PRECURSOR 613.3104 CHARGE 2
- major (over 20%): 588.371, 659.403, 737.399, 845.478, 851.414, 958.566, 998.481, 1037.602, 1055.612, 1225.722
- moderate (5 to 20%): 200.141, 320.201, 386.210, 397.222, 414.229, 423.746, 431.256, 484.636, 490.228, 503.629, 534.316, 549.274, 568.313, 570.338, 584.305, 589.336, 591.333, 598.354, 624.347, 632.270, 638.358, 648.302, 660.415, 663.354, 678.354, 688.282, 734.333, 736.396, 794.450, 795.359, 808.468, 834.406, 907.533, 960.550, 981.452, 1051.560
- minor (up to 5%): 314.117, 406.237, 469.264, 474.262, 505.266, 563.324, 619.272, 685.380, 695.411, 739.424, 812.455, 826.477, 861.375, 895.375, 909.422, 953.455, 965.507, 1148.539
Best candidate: (+57.02)-GLFDFASNLGK (prob. 0.70)
Neutral mass: 1224.606 Da
Labelled peaks:
200.141,a2
414.229,y4-NH3
431.256,y4
490.228,b4
589.336,y6
619.272,b5-H2O
736.396,y7
795.359,b7
834.406,y8-NH3
851.414,y8
909.422,b8
981.452,y9-NH3
998.481,y9

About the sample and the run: For digestion, trypsin was used. The experiment used timsTOF Pro as its mass spectrometer.